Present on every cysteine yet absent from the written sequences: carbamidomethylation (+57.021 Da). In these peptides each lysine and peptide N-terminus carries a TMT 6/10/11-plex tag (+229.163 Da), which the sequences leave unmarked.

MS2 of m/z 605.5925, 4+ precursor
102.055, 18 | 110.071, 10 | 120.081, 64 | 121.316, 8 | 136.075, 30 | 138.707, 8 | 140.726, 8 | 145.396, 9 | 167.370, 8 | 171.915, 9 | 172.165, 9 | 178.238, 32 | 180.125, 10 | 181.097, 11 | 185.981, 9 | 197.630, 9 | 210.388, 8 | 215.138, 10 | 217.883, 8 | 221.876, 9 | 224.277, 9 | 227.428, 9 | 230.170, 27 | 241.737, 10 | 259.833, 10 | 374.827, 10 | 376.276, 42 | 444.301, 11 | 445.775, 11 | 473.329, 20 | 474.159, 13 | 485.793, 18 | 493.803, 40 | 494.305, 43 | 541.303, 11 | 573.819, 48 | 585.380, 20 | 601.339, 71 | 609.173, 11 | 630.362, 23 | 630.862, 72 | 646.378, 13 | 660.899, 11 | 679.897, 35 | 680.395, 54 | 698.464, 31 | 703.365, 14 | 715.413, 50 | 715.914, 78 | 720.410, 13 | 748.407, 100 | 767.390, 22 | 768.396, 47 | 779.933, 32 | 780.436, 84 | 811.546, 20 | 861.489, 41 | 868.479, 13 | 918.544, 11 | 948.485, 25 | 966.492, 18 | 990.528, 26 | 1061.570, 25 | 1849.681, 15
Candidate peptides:
* IEEFLEAVLCPPRYPK	very strong
Mods: only the fixed ones
Molecular formula: C107[13C]8H181N23[15N]2O29S
Monoisotopic mass: 2418.3387 Da
Error: +0.9 ppm
Bond coverage: 10 of 15
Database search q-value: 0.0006
Taxon: Felis catus
Residues the ladder does not order: I1-E3, P11-Y14
Labelled peaks:
m/z 748.407: b4
m/z 715.914: y10²⁺ 13C
m/z 601.339: b3
m/z 120.081: Imm-F
m/z 680.395: y9²⁺ 13C
m/z 715.413: y10²⁺
m/z 573.819: y7²⁺
m/z 494.305: y6²⁺ 13C
m/z 376.276: y1
m/z 861.489: b5
m/z 493.803: y6²⁺
m/z 679.897: y9²⁺
m/z 779.933: y11²⁺
m/z 136.075: Imm-Y
m/z 230.170: cleaved tag
m/z 990.528: b6
m/z 1061.570: b7
m/z 630.362: y8²⁺
m/z 473.329: y2
m/z 102.055: Imm-E
m/z 720.410: a4
m/z 444.301: a2
m/z 180.125: y1-NH3²⁺

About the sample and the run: The sample is from Felis catus. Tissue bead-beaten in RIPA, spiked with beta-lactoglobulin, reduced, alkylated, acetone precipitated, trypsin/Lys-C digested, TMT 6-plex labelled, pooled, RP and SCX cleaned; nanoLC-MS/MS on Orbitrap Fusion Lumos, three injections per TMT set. Protease used: trypsin. Instrument: Orbitrap Fusion Lumos.